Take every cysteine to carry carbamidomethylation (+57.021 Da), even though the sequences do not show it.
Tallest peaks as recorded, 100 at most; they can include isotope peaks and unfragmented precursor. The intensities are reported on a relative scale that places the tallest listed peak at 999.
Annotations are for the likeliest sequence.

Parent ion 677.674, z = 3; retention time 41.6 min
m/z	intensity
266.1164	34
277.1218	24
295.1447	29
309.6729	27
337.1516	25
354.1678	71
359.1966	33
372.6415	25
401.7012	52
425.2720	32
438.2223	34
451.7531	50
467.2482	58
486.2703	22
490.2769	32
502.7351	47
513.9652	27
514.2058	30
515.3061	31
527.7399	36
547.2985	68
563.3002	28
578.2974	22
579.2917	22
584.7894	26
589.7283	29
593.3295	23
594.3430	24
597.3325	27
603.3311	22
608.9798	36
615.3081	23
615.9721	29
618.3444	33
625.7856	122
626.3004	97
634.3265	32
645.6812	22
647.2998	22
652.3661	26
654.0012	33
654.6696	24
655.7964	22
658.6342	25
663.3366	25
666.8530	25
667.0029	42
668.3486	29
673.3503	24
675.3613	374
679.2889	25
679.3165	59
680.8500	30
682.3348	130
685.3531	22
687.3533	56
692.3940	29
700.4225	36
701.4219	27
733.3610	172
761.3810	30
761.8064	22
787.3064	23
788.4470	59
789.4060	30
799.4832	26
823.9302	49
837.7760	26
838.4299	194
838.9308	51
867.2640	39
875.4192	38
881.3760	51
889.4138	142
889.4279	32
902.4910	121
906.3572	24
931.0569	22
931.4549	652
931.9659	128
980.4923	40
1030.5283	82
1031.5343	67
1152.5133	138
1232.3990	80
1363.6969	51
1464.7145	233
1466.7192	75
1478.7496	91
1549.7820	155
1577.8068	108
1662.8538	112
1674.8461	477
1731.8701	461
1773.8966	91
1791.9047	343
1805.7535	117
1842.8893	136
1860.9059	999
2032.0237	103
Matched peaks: 359.20 y3; 515.31 y4; 687.35 y6; 401.70 y7^2; 889.41 y8; 625.79 y11^2; 682.33 y12^2; 1464.71 y13; 1577.81 y14; 789.41 y14^2; 1674.85 y15; 1731.87 y16; 1860.91 y17; 980.49 y18^2; 654.00 y18^3; 1842.89 y17-18
Candidate: AVEGPLTLVFDSN(deam)GDRPSR
Estimated confidence: almost certain, 98%
PTMs: deamidation on N13; Theoretical neutral mass: 2030.0069 Da; Share of listed intensity explained: 37%; Bonds covered: 13 of 18; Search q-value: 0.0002; Protein: Penicillin-binding protein (CCNA_02190, A0A0H3CA22); Neutral mass: 2030.000 Da; Order taken from the database: V9-D11, G14-D15, P17-R19

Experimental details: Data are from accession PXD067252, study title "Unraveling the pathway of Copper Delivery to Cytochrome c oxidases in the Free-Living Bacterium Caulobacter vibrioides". This sample is of Caulobacter vibrioides NA1000 origin. Recorded for this sample: strain: NA1000; material: whole cells. Digestion was done with trypsin. Instrument: timsTOF Pro.